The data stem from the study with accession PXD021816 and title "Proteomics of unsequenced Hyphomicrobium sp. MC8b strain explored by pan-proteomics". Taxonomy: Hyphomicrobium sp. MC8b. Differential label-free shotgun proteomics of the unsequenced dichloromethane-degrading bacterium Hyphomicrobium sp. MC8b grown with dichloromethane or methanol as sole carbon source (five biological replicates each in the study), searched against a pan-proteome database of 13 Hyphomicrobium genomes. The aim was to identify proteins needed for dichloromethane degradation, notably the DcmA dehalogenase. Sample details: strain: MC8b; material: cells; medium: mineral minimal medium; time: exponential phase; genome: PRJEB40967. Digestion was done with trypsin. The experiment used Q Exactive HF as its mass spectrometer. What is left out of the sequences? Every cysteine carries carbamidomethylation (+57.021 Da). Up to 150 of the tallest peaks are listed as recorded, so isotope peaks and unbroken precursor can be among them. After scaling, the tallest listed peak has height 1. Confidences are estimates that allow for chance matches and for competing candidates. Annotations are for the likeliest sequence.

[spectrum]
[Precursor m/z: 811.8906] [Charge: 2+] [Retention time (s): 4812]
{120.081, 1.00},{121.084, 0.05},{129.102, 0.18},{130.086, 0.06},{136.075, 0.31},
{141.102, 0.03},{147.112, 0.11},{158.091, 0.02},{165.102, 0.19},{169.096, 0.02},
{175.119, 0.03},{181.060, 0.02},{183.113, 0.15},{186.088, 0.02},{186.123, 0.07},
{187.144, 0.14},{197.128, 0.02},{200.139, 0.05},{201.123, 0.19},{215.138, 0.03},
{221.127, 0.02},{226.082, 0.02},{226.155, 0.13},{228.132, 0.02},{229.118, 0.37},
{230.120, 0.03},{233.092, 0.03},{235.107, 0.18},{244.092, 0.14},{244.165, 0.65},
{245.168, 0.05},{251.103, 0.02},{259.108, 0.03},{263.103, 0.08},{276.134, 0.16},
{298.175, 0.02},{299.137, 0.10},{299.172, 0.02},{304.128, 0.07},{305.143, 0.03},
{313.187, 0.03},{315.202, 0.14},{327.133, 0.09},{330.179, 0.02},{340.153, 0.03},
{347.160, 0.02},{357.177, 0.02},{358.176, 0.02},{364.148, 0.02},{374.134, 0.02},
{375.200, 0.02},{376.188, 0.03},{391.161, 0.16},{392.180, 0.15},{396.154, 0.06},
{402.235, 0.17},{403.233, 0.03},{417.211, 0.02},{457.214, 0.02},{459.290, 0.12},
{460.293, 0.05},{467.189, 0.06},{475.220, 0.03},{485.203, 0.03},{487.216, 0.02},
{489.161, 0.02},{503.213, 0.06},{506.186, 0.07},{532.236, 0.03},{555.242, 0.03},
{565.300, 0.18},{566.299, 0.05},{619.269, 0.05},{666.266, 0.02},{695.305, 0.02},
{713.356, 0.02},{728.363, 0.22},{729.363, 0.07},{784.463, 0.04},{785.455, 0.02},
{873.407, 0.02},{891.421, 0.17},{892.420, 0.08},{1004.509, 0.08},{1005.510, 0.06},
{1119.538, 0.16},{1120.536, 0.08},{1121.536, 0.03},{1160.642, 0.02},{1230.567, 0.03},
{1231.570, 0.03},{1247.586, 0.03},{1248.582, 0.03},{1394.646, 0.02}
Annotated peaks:
147.11	y1 +K
244.17	y2 +P
315.20	y3 +A
402.24	y4 +S
565.30	y5 +Y
728.36	y6 +Y
891.42	y7 +Y
1004.51	y8 +L
1119.54	y9 +D
1247.59	y10 +Q
1394.65	y11 +F
229.12	b2 +ID
376.19	b3 +F
619.27	b5 +QD
129.10	y1-H2O
130.09	y1-NH3
226.16	y2-H2O
298.18	y3-NH3
873.41	y7-H2O
1230.57	y10-NH3
358.18	b3-H2O
487.22	b4-NH3
201.12	a2
141.10	internal-AP-CO
169.10	internal-AP
233.09	internal-YS-H2O
235.11	internal-DF-CO
244.09	internal-QD
251.10	internal-YS
263.10	internal-DF
276.13	internal-FQ
299.14	internal-YY-CO
327.13	internal-YY
357.18	internal-QDL
391.16	internal-DFQ
392.18	internal-DLY
485.20	internal-YYSA
506.19	internal-DFQD
555.24	internal-DLYY
120.08	Imm-F
136.08	Imm-Y
121.08	Imm-F iso1
230.12	b2 iso1
245.17	y2 iso1
566.30	y5 iso1
729.36	y6 iso1
892.42	y7 iso1
1005.51	y8 iso1
1120.54	y9 iso1
1121.54	y9 iso2
1231.57	y10-NH3 iso1
1248.58	y10 iso1
Hits:
* IDFQDLYYYSAPK - near certain
Modified residues: none; Formula: C78H107N15O23; Monoisotopic mass: 1621.7664 Da; Share of listed intensity explained: 78%; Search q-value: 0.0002; Protein match: Iron-regulated ABC transporter membrane component SufB (SAMN04488557_0942, A0A1I7N0G8); Neutral mass: 1621.767 Da; Order taken from the database: I1-D2